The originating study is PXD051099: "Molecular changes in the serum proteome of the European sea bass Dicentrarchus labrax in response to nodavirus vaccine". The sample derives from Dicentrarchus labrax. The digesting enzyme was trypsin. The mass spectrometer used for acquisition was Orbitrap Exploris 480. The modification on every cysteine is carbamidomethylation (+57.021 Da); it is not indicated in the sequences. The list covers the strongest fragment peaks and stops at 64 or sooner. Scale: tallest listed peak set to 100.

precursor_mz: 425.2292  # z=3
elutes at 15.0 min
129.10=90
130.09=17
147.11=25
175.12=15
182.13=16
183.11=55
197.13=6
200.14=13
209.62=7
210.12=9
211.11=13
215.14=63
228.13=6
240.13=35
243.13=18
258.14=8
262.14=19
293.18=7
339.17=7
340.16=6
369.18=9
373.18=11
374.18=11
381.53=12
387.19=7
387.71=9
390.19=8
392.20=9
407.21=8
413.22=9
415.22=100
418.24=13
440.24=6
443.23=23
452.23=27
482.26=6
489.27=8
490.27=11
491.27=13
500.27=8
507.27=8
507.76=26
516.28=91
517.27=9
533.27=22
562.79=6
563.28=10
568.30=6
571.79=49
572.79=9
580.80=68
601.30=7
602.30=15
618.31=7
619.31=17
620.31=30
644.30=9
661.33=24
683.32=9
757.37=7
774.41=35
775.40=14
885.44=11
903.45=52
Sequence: LEKELQDRDK
ID confidence: 99%
Mods: none; Precursor mass error: -1.3 ppm; Share of listed intensity explained: 61%; Cleavages seen: 9 of 9; Protein's organism: Dicentrarchus labrax; Neutral mass: 1272.666 Da
Explained peaks:
  129.10 y1-H2O
  130.09 y1-NH3
  147.11 y1
  209.62 y3^2
  215.14 a2
  240.13 EK-H2O internal
  243.13 b2
  258.14 EK internal
  262.14 y2
  369.18 EKE-H2O internal
  387.19 EKE internal
  387.71 y6^2
  418.24 y3
  443.23 y7-H2O^2
  452.23 y7^2
  482.26 b4-H2O
  500.27 b4
  507.27 y8-H2O^2
  507.76 y8-NH3^2
  516.28 y8^2
  533.27 y4
  571.79 y9-H2O^2
  580.80 y9^2
  644.30 y5-NH3
  661.33 y5
  774.41 y6
  885.44 y7-H2O
  903.45 y7